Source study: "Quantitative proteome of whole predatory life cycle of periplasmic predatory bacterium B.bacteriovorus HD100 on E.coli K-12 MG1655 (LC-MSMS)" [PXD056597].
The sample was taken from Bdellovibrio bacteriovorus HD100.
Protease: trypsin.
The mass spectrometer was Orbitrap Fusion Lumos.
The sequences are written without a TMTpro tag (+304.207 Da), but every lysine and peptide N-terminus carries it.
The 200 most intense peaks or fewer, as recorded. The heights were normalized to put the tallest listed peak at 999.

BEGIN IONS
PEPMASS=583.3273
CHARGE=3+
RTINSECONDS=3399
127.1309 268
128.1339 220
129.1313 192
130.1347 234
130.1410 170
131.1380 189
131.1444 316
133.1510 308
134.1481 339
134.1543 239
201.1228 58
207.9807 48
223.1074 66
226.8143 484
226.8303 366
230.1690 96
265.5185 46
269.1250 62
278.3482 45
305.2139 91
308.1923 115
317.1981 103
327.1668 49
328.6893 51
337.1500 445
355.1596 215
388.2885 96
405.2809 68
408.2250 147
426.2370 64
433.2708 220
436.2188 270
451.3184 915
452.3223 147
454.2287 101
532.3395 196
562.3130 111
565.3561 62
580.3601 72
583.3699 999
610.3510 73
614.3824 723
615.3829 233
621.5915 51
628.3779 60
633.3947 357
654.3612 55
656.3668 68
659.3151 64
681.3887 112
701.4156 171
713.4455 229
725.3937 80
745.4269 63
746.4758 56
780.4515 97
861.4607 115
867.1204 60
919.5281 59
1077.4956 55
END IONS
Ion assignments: 451.32: y1 +K, 614.38: y2 +Y, 701.42: y3 +S, 433.27: b1 +Q, 532.34: b2 +V, 633.39: b3 +T, 746.48: b4 +I, 405.28: a1, 305.21: tag ion, 127.13: reporter, 128.13: reporter, 129.13: reporter, 130.13: reporter, 130.14: reporter, 131.14: reporter, 131.14: reporter, 133.15: reporter, 134.15: reporter, 134.15: reporter, 452.32: y1 isotope, 615.38: y2 isotope
Leading candidate: QVTIGDESYK, high, 99%
Elemental formula: C65[13C]14H128N14[15N]4O25 | Theoretical neutral mass: 1746.9649 Da | Share of listed intensity explained: 51% | Backbone bonds with an ion: 7 of 9 | Protein's organism: Bdellovibrio bacteriovorus | Observed mass: 1746.960 Da | Residues whose order the peaks leave open: G5-E7